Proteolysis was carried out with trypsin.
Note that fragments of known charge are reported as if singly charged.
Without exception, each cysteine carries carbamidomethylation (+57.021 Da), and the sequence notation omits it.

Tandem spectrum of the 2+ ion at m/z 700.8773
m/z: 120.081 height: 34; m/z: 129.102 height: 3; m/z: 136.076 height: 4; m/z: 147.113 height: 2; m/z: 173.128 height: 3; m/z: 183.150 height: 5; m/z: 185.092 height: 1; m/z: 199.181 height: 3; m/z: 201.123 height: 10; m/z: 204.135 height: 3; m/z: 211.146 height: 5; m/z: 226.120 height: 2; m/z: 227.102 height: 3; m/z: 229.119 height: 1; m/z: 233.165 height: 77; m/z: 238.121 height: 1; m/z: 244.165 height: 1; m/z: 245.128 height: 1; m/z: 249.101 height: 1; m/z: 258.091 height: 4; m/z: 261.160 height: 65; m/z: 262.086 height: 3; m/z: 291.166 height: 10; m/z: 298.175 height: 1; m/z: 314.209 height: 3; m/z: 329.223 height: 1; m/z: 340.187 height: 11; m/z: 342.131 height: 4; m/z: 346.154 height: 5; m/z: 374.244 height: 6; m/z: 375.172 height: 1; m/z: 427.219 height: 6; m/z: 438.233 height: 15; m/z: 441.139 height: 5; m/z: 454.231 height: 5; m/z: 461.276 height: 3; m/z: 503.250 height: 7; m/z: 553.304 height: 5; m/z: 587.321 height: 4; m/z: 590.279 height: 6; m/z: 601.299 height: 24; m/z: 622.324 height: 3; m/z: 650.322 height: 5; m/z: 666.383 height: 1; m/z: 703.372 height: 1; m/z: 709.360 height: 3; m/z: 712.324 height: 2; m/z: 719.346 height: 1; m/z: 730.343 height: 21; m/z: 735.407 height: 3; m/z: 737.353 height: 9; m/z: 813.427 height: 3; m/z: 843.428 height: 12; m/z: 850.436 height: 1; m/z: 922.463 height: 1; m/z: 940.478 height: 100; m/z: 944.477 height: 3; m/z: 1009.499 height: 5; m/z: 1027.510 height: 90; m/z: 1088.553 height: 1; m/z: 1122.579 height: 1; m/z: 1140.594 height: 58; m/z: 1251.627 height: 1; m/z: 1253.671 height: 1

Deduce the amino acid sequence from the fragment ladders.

Precursor m/z 700.8773, charge 2+, neutral mass 1399.740 Da.

y ladder, starting at 19.018 for water plus a proton, read from the C-terminus:
y1 147.113: +128.095 = K
y2 204.135: +57.022 = G
y3 291.166: +87.031 = S
y4 438.233: +147.067 = F
y5 601.299: +163.066 = Y
y6 730.343: +129.044 = E
y7 843.428: +113.085 = L/I
y8 940.478: +97.050 = P
y9 1027.510: +87.032 = S
y10 1140.594: +113.084 = L/I
y11 1253.671: +113.077 = L/I
From the end of the y ladder to the whole peptide (MH+): 147.08 = F

We read the b series from the N-terminus, starting from a proton (1.007):
b2 261.160: +260.153 = tentatively F + L/I, order unknown
b3 374.244: +113.084 = L/I
b4 461.276: +87.032 = S

The peptide FLISPLEYFSGK is the match, with a theoretical mass of 1399.739 Da. The mass differences alone cannot distinguish L from I.

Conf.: near certain
Fragment annotation:
y1	147.113
y2	204.135
y3	291.166
y4	438.233
y5	601.299
y6	730.343
y7	843.428
y8	940.478
y9	1027.510
y10	1140.594
y11	1253.671
b2	261.160
b3	374.244
b4	461.276
y1-18	129.102
y6-18	712.324
y8-18	922.463
y9-18	1009.499
y10-18	1122.579
a2	233.165
int IS-28	173.128
int PL-28	183.150
int SP	185.092
int IS	201.123
int PL	211.146
int ISP	298.175
int LIS	314.209
int PLE	340.187
int SPLE	427.219
int PLEY	503.250
int PLEYF	650.322
int PLEYFS	737.353
Imm-F	120.081
Imm-Y	136.076